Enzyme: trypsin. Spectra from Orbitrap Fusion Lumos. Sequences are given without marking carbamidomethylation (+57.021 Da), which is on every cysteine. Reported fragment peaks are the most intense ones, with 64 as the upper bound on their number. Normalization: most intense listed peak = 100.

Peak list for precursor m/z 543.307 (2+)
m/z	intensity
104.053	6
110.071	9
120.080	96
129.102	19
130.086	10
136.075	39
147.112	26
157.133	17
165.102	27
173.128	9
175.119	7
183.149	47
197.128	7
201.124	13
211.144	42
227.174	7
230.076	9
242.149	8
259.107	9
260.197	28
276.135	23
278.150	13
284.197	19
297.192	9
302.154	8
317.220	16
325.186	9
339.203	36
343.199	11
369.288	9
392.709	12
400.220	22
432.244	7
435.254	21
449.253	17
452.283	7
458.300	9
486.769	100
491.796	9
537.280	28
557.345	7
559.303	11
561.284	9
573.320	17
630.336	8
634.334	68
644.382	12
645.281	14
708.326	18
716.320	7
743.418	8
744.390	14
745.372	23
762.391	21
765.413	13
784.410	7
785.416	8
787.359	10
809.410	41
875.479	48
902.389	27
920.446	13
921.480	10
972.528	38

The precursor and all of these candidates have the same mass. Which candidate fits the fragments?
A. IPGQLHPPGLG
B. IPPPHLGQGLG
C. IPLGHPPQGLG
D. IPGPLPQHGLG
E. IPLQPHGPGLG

Answer: E
Looking at matched b and y ions, we get 7 for A, 5 for B, 6 for C, 5 for D and 12 for E.

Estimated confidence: 99%
Fragment matches: 110.071 is immonium H, 183.149 is a2, 211.144 is b2, 242.149 is internal LQ, 325.186 is y4-H2O, 339.203 is internal PLQ, 343.199 is y4, 400.220 is y5, 449.253 is b9 2+, 452.283 is b4, 486.769 is y10 2+, 537.280 is y6, 559.303 is internal PHGPGL, 573.320 is internal PLQPH, 630.336 is internal PLQPHG, 634.334 is y7, 743.418 is b7, 745.372 is y8-NH3, 762.391 is y8, 875.479 is y9, 972.528 is y10